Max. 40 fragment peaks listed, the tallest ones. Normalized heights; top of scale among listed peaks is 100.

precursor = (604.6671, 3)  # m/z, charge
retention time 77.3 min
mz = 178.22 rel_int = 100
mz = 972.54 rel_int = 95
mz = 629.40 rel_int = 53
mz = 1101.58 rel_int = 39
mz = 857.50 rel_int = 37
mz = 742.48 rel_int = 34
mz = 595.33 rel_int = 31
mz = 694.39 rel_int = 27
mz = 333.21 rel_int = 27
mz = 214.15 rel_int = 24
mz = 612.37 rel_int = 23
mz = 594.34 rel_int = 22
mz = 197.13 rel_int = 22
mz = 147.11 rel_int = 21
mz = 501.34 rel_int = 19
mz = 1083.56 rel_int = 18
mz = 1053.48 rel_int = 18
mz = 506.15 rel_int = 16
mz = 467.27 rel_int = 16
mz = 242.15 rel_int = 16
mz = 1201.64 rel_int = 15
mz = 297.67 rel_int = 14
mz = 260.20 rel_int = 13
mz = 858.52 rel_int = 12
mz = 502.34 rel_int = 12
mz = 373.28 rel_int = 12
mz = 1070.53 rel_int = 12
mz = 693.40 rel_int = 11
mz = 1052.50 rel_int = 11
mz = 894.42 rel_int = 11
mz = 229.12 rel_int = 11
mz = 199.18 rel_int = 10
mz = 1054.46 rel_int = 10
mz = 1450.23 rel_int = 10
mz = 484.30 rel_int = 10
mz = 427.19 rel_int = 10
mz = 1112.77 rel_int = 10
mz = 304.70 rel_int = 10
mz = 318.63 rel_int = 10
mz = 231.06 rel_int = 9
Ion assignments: {"y1": 147.11, "y2": 260.20, "y3": 373.28, "y4": 501.34, "y5": 629.40, "y6": 742.48, "y7": 857.50, "y8": 972.54, "y9": 1101.58, "b2": 242.15, "y5-NH3": 612.37, "y9-H2O": 1083.56, "b3-NH3": 467.27, "b4-H2O": 594.34, "b4-NH3": 595.33, "b4-H2O^2+": 297.67, "b5-H2O": 693.40, "b5-NH3": 694.39, "b8-H2O": 1052.50, "b8-NH3": 1053.48, "a2": 214.15, "int VE": 229.12, "int DD": 231.06}
Candidates:
1. QIK(+114.04)QVEDDIQQLLK, probability 99%
Modifications: a diglycine remnant of ubiquitin on K3
Calculated monoisotopic mass: 1810.9789 Da
Matched intensity: 65%
Bond coverage: 10 of 13
Species: Homo sapiens
Precursor neutral mass: 1810.979 Da
Residues the ladder does not order: Q1-I2, K3-V5

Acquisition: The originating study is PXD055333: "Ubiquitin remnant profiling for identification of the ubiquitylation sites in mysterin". Sampled organism(s): Homo sapiens. Proteolysis: trypsin. Spectra were acquired by HCD fragmentation; the instrument was Orbitrap Fusion Lumos.